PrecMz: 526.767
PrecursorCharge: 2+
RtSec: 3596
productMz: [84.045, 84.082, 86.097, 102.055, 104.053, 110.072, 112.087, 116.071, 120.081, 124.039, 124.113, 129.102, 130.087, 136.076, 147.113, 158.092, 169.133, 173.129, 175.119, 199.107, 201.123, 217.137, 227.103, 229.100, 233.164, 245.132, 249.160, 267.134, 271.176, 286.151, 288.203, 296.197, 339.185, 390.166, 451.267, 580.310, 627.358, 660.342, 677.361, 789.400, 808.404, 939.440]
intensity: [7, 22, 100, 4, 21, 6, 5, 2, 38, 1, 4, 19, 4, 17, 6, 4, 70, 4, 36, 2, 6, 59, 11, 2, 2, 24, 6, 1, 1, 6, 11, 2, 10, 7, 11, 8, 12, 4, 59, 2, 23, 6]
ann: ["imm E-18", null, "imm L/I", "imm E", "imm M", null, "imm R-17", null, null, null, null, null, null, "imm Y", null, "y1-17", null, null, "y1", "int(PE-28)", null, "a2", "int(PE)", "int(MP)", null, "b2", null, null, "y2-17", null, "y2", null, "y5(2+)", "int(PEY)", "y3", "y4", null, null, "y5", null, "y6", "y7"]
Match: LMMPEYLR (almost certain, 99%)
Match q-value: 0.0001
Measured neutral mass: 1051.519 Da
Stretches of unproven order: none

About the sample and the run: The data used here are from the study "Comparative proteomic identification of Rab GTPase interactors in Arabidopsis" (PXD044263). The sample was sourced from Arabidopsis thaliana. Recorded for this sample: strain: Col-0; material: roots; treatment: naphthyl acetic acid; dose: 5 µM; time: 3 days after treatment (17 days growth); medium: 0.3x Murashige and Skoog, 1% sucrose, liquid; extract: anti-GFP co-immunoprecipitation of crosslinked microsomes. Proteins were subjected to digestion with trypsin. Note that the instrument was Q Exactive.